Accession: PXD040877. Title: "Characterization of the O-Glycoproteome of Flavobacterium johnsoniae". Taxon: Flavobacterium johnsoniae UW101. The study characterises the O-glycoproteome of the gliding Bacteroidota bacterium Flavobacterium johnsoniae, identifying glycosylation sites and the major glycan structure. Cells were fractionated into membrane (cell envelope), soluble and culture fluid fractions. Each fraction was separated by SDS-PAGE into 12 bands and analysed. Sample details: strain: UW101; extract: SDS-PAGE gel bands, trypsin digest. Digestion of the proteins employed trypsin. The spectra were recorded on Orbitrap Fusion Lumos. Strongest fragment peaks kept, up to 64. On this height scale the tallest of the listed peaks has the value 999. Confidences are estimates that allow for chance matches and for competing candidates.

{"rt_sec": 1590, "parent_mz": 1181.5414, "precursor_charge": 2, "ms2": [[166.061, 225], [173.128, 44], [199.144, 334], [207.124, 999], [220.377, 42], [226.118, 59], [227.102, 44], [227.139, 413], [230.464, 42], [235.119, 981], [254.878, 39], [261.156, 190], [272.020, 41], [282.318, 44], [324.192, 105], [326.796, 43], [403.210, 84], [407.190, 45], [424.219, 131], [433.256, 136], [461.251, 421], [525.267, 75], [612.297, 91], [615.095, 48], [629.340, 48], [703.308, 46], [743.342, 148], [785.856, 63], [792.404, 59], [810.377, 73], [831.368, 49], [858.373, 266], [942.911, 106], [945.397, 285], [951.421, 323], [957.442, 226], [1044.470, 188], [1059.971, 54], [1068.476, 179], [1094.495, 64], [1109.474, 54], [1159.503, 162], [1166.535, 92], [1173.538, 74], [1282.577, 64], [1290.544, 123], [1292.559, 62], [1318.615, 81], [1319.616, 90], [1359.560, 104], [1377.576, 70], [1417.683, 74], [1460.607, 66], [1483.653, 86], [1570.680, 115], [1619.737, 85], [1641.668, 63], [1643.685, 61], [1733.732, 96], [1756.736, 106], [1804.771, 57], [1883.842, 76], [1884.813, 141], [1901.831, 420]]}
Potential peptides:
  [+26.0157]-SLPHPAYSSNTHVSDMSTYNK (probable)
Mods: an acetaldehyde adduct on the N-terminus
Precursor mass error: -0.6 ppm
Matched intensity: 77%
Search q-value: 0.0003
Protein: Hypothetical lipoprotein (Fjoh_1698, A5FJ83)
Protein positions: 331-351
Precursor neutral mass: 2361.068 Da
Ion assignments: 199.144 [a2], 207.124 [internal PH-CO], 227.139 [b2], 235.119 [internal PH], 261.156 [y2], 324.192 [b3], 403.210 [internal PHPA], 407.190 [y3-NH3], 424.219 [y3], 433.256 [a4], 461.251 [b4], 525.267 [y4], 612.297 [y5], 629.340 [b6], 743.342 [y6], 792.404 [b7], 810.377 [b15++], 858.373 [y7], 942.911 [y17-NH3++], 945.397 [y8], 951.421 [y17++], 1044.470 [y9], 1059.971 [y19-NH3++], 1068.476 [y19++], 1282.577 [y11], 1318.615 [b12], 1319.616 [b12 13C], 1417.683 [b13], 1483.653 [y13], 1570.680 [y14], 1619.737 [b15], 1733.732 [y15], 1804.771 [y16], 1883.842 [y17-H2O], 1884.813 [y17-NH3], 1901.831 [y17]